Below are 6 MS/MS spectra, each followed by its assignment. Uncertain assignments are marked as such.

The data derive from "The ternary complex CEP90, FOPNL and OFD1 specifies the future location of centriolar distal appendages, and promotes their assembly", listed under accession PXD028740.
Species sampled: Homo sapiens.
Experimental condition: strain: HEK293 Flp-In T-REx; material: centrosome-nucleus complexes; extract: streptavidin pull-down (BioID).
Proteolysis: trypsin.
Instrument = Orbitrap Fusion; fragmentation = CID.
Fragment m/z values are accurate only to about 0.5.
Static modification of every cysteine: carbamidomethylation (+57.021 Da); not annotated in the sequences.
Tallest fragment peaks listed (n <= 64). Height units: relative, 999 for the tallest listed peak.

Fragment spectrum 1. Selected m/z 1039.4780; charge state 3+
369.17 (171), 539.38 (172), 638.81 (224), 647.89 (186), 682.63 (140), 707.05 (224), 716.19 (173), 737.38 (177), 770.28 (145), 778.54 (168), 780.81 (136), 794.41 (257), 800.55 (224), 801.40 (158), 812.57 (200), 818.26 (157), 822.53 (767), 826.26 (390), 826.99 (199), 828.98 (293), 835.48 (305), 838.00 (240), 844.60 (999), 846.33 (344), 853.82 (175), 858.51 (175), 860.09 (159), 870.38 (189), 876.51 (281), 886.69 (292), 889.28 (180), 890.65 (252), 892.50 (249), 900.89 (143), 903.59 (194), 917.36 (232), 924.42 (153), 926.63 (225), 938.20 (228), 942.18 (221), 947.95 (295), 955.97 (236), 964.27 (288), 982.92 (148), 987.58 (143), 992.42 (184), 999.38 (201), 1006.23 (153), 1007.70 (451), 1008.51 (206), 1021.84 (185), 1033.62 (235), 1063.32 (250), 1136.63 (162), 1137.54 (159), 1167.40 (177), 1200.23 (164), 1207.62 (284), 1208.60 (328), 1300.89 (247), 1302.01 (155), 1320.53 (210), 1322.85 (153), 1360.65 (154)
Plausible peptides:
1. EQEMTEM(+15.99)RDVM(+15.99)QQQLAEYQELLDVK (prob. 40%)
2. EQEM(+15.99)TEMRDVM(+15.99)QQQLAEYQELLDVK (prob. 35%)
3. EQEM(+15.99)TEM(+15.99)RDVMQQQLAEYQELLDVK (prob. 10%)
The site of the modification is ambiguous.
Neutral mass: 3115.412 Da
Annotated peaks, assuming the first: 844.60 (y7), 1007.70 (y8), 1136.63 (y9), 1207.62 (y10), 926.63 (y15(2+)), 707.05 (b11(2+)), 369.17 (b3-H2O), 1008.51 (y8 M+1)

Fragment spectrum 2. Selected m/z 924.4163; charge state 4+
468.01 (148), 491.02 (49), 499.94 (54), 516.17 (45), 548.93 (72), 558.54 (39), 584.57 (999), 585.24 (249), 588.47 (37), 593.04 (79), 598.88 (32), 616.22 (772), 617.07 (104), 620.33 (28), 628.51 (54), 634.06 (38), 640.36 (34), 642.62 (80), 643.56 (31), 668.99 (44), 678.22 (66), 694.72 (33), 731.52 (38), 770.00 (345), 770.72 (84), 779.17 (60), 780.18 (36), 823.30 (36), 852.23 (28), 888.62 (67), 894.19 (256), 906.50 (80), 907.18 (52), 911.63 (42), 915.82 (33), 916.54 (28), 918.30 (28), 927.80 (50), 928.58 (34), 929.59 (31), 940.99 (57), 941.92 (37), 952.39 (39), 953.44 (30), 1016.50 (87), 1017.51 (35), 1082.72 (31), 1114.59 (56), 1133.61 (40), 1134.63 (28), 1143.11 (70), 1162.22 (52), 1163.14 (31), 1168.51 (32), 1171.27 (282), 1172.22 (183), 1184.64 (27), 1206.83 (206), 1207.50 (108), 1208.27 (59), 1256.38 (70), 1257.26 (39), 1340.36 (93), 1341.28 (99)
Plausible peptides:
1. KAGTATSPAGSSPAVAGGTQRPAEDSSSSEESDSEEEK (prob. 90%)
Modifications: none; Backbone bonds with an ion: 7 of 37; Neutral mass: 3693.636 Da
Annotated peaks: 823.30 (y7), 952.39 (y8), 1168.51 (y10), 584.57 (y10(2+)), 1171.27 (y22(2+)), 1206.83 (y23(2+)), 1340.36 (y26(2+)), 894.19 (y26(3+)), 1016.50 (b12), 1184.64 (b14), 953.44 (y8 M+1), 1017.51 (b12 M+1)

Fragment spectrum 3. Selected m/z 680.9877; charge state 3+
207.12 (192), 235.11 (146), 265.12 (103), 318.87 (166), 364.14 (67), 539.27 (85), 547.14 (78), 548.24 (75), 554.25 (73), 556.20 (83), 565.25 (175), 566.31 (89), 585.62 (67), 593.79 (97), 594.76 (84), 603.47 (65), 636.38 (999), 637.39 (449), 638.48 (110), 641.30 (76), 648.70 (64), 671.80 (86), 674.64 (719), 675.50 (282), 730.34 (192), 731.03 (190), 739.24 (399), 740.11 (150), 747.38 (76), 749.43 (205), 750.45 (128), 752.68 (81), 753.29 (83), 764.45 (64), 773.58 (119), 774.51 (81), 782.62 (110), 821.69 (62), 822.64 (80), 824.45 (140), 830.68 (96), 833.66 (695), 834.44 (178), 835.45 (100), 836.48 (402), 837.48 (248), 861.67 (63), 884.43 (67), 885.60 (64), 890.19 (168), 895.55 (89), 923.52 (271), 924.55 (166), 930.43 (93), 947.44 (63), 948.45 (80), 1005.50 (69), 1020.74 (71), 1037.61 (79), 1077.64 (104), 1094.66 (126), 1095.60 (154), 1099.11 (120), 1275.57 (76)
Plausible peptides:
1. SFENSPGDLGNSSLPTAGYK (prob. 99%)
Modifications: none; Backbone bonds with an ion: 11 of 19; Neutral mass: 2039.941 Da
Annotated peaks: 539.27 (y5), 636.38 (y6), 318.87 (y6(2+)), 749.43 (y7), 836.48 (y8), 923.52 (y9), 1037.61 (y10), 1094.66 (y11), 739.24 (y15(2+)), 782.62 (y16(2+)), 235.11 (b2), 364.14 (b3), 565.25 (b5), 947.44 (b9), 603.47 (b12(2+)), 773.58 (y16-H2O(2+)), 930.43 (b9-NH3), 1275.57 (b13-NH3), 207.12 (a2), 637.39 (y6 M+1), 750.45 (y7 M+1), 837.48 (y8 M+1), 924.55 (y9 M+1)

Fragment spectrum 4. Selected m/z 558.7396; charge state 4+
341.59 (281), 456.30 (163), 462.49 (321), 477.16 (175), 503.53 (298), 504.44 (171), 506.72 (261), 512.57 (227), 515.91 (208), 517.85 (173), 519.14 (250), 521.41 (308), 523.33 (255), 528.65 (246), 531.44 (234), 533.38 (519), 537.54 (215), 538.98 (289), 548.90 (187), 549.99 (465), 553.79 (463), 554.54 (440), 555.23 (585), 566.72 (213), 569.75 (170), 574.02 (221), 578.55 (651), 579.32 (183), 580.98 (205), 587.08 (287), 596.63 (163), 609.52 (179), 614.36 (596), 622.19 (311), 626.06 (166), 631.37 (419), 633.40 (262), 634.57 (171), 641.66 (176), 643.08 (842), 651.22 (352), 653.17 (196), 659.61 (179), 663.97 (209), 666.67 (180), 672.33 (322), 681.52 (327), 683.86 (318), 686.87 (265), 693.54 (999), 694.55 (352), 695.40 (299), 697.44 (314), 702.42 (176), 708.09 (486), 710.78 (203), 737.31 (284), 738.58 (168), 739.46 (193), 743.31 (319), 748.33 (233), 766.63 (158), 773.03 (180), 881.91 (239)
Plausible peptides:
1. ELDQDM(+15.99)VTEDEDDPGSHKR (prob. 95%)
Modifications: oxidation on M6; Backbone bonds with an ion: 5 of 18; Neutral mass: 2230.929 Da
Annotated peaks: 681.52 (y6), 578.55 (y10(2+)), 643.08 (y11(2+)), 693.54 (y12(2+)), 743.31 (y13(2+)), 748.33 (b6), 554.54 (parent-H2O(4+))

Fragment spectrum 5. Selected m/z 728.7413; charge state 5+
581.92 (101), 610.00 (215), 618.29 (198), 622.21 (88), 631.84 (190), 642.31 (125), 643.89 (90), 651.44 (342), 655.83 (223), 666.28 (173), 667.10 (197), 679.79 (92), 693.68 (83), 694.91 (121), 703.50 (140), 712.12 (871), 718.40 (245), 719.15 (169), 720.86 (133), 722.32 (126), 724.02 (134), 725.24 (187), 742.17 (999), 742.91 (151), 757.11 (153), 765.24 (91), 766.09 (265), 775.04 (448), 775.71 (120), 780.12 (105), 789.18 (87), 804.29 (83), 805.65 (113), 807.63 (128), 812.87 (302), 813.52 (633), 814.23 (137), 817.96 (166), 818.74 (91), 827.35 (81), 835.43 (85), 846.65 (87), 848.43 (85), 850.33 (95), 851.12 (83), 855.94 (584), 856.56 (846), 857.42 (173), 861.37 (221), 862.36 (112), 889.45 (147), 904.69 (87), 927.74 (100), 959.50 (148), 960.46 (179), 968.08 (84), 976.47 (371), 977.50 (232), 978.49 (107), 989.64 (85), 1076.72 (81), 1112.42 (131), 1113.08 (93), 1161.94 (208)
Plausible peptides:
1. DPEQAKEEPGHIPTQHVEEAVNEVDNENTQQK (prob. 90%)
Modifications: none; Backbone bonds with an ion: 8 of 31; Neutral mass: 3638.670 Da
Annotated peaks: 618.29 (y5), 861.37 (y7), 976.47 (y8), 610.00 (b11(2+)), 1076.72 (b19(2+)), 775.04 (b21(3+)), 812.87 (b22(3+)), 855.94 (b23(3+)), 862.36 (y7 M+1), 977.50 (y8 M+1)

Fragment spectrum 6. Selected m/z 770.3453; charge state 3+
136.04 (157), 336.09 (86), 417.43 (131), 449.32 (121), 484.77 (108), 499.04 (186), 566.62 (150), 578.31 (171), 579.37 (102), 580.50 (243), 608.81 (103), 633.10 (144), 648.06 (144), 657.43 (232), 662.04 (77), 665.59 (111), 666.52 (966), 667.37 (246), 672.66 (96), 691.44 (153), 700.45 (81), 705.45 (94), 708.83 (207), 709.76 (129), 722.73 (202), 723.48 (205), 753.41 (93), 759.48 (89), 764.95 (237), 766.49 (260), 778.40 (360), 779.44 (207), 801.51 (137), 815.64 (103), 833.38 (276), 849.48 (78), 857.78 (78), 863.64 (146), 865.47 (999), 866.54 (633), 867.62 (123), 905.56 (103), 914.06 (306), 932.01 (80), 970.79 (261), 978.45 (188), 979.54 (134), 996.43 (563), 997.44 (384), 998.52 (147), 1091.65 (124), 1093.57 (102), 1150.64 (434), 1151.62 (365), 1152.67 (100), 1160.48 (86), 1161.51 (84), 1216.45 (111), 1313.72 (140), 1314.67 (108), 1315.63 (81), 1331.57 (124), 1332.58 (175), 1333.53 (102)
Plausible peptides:
1. KHSSDDYYYGDISSLESSQK (prob. 99%)
Modifications: none; Backbone bonds with an ion: 10 of 19; Neutral mass: 2308.014 Da
Annotated peaks: 449.32 (y4), 578.31 (y5), 691.44 (y6), 778.40 (y7), 865.47 (y8), 1093.57 (y10), 1150.64 (y11), 1313.72 (y12), 833.38 (b7), 417.43 (b7(2+)), 996.43 (b8), 580.50 (b9(2+)), 1216.45 (b10), 608.81 (b10(2+)), 1331.57 (b11), 666.52 (b11(2+)), 722.73 (b12(2+)), 766.49 (b13(2+)), 657.43 (y12(2+) or b11-H2O(2+)), 978.45 (y9 or b8-H2O), 136.04 (immonium Y), 779.44 (y7 M+1), 997.44 (b8 M+1), 1151.62 (y11 M+1), 1314.67 (y12 M+1)